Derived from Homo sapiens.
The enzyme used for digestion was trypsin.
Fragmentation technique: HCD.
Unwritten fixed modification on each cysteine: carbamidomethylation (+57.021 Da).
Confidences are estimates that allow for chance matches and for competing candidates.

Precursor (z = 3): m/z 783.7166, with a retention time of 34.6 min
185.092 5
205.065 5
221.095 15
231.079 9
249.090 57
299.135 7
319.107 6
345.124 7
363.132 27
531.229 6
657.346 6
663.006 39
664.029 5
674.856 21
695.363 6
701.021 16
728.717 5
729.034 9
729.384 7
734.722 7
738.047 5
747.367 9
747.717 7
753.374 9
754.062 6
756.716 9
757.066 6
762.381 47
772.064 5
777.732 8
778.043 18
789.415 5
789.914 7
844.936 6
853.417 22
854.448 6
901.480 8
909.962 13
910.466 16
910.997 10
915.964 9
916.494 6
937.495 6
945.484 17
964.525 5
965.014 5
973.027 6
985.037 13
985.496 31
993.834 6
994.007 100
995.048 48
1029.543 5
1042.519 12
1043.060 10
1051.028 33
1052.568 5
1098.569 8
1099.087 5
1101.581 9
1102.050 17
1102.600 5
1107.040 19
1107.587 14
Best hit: M[+15.9949]TNPAIQNDFSYYRRTLSR (prob. 90%)
Chemical formula: C101H157N31O32S
Theoretical neutral mass: 2348.1332 Da
Protein match: CYFIP-related Rac1 interactor B (CYRIB, Q9NUQ9)
Neutral mass: 2348.128 Da
Order not fixed by the main ion series: M1-T2, Q7-D9, F10-R19
Peak labels: 994.007: y16^2; 249.090: b2; 762.381: prec-64^3; 663.006: y16^3; 1051.028: y17^2; 985.496: y16-17^2; 363.132: b3; 853.417: y13^2; 674.856: y10^2; 778.043: prec-17^3; 945.484: y15^2; 701.021: y17^3; 910.466: y14^2 13C; 221.095: a2; 909.962: y14^2; 1042.519: y17-17^2; 231.079: b2-18; 299.135: b3-64; 345.124: b3-18; 185.092: b2-64